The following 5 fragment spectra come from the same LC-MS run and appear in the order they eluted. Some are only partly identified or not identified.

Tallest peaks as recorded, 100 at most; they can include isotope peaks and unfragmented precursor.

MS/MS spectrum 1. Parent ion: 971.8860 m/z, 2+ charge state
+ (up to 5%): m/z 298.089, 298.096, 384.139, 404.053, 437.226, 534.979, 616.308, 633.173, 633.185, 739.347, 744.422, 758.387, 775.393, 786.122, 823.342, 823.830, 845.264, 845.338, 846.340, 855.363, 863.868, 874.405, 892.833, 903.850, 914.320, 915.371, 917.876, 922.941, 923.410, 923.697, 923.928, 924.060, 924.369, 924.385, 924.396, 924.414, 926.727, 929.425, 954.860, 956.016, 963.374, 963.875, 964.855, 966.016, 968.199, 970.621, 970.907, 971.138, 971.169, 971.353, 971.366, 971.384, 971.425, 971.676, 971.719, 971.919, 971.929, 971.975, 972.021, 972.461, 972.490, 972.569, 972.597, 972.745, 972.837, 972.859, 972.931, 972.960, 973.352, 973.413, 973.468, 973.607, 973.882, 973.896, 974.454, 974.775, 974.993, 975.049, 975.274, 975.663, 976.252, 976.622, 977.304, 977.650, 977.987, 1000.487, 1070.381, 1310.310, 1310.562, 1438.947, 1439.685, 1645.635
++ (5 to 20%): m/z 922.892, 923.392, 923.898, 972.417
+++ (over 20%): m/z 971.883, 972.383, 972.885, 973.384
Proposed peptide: HC(cam)APS(ph)PDRS(ph)PELSSSR
Chance of being right: 85%
Next best: none close
Calculated monoisotopic mass: 1941.7442 Da; Explained intensity: 34%; Measured neutral mass: 1941.757 Da
Marked peaks: b2 298.096; b5 633.185; y7 775.393; y14(2+) 823.342; b7 845.264; p-H3PO4(2+) 922.892; p-H3PO4(2+)+i 923.392; p-H3PO4(2+)+2i 923.898; y8-H2O 924.369; p-NH3(2+) 963.374; p-NH3(2+)+i 963.875; p(2+) 971.883; b9-H3PO4 1070.381; y11 1310.562

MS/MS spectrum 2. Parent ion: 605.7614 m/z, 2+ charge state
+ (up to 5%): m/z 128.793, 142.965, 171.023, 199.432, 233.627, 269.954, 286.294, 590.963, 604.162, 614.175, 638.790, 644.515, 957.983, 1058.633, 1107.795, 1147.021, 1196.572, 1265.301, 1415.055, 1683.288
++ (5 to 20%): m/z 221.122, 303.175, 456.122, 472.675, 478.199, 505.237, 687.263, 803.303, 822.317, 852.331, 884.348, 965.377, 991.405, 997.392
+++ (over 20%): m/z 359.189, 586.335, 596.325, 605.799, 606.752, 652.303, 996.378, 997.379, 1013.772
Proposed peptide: TITY(ph)FDSQR
Chance of being right: 90%
Next best: TIT(ph)YFDSQR, 5%
Calculated monoisotopic mass: 1209.5067 Da; Explained intensity: 37%; Measured neutral mass: 1209.508 Da
Marked peaks for the leading candidate: y2 303.175; y4 505.237; y5 652.303; b6-H2O 803.303; y7 996.378; y7+i 997.379

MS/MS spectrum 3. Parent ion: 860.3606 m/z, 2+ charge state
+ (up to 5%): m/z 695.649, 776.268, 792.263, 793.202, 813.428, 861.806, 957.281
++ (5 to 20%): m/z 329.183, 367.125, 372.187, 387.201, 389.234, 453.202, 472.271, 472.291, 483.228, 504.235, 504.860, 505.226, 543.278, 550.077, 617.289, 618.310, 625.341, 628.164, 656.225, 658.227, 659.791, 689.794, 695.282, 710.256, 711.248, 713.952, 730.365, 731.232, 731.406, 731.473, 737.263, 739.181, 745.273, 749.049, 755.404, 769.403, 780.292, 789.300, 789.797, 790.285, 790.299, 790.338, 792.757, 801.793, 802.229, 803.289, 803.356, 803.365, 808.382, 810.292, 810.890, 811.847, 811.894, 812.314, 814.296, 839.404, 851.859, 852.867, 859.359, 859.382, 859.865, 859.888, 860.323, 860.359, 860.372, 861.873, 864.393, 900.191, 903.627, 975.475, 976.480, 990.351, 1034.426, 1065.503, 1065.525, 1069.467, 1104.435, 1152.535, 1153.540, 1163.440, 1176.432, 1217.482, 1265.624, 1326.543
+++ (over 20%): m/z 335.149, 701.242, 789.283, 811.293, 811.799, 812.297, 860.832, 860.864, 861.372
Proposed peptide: SSSLNS(ph)GNYLNPAC(cam)R
Chance of being right: 40%
Next best: S(ph)SSLNSGNYLNPAC(cam)R, 30%; SSSLNSGNY(ph)LNPAC(cam)R, 10%; SSS(ph)LNSGNYLNPAC(cam)R, 5%
Measured neutral mass: 1718.707 Da
Marked peaks for the leading candidate: y2 335.149; y8(2+) 504.235; y5 617.289; b6 656.225; y6 730.365; p-NH3(2+) 851.859; p(2+) 860.359; b9 990.351; b11 1217.482

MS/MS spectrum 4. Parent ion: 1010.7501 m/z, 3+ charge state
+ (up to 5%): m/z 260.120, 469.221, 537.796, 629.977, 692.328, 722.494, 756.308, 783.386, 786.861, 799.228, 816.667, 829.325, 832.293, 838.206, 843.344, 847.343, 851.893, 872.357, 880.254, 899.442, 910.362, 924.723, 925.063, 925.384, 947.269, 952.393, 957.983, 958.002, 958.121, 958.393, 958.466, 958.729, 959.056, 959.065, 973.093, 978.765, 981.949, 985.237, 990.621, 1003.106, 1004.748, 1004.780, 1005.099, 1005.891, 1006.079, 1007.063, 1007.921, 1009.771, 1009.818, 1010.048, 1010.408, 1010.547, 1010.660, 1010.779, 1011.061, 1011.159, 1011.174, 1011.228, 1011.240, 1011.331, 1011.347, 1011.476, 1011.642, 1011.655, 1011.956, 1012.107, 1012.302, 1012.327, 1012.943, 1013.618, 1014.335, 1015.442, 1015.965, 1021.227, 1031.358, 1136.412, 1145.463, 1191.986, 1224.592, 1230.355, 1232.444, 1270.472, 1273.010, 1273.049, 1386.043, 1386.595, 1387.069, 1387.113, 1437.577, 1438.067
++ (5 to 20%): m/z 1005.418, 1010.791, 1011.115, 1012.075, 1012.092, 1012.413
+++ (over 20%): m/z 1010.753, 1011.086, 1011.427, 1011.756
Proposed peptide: SATPEPVTDNRDVEDMELSDVEDDGS(ph)K
Chance of being right: 35%
Next best: SATPEPVTDNRDVEDMELS(ph)DVEDDGSK, 20%
Measured neutral mass: 3029.228 Da
Marked peaks for the leading candidate: b3 260.120; b8 783.386; p-H2O(3+) 1004.748; p(3+) 1010.753; y9 1031.358; y22(2+) 1273.010; b23(2+) 1273.049; y24(2+) 1386.043

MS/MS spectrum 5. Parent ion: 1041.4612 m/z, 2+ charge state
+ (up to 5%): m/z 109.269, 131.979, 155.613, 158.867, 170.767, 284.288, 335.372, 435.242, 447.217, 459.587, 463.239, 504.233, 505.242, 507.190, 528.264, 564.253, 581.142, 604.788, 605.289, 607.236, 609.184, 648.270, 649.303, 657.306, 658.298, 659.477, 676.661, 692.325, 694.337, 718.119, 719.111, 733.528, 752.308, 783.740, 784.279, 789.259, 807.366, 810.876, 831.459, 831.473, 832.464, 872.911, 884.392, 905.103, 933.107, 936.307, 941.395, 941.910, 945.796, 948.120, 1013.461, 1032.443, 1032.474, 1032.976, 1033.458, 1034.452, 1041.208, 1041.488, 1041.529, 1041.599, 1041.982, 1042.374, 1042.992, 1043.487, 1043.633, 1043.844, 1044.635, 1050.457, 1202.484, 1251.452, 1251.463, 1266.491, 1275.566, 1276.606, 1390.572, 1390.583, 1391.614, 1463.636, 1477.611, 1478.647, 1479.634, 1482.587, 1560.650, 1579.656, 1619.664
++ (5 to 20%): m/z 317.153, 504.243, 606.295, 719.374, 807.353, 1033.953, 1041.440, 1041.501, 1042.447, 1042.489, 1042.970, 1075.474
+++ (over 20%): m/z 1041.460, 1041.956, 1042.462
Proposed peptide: TVDFTQDSNY(ph)LLTGGQDK
Chance of being right: 90%
Next best: none close
Calculated monoisotopic mass: 2080.8990 Da; Explained intensity: 23%; Measured neutral mass: 2080.908 Da
Marked peaks: y4 447.217; y5 504.243; y5+i 505.242; y6 605.289; b6 692.325; b7 807.353; y8 831.459; y8+i 832.464; y16(2+) 941.395; p-H2O(2+) 1032.443; p(2+) 1041.460; b10 1251.452; y11 1275.566; y12 1390.583; b12 1477.611; b13-H2O 1560.650; y14 1619.664

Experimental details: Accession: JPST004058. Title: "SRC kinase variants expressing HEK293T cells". The biological material was derived from Homo sapiens. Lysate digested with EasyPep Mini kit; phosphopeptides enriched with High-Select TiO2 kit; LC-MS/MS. The sample: strain: HEK293T; material: cell lysate; extract: TiO2 phosphopeptide enrichment. Digestion protease: trypsin.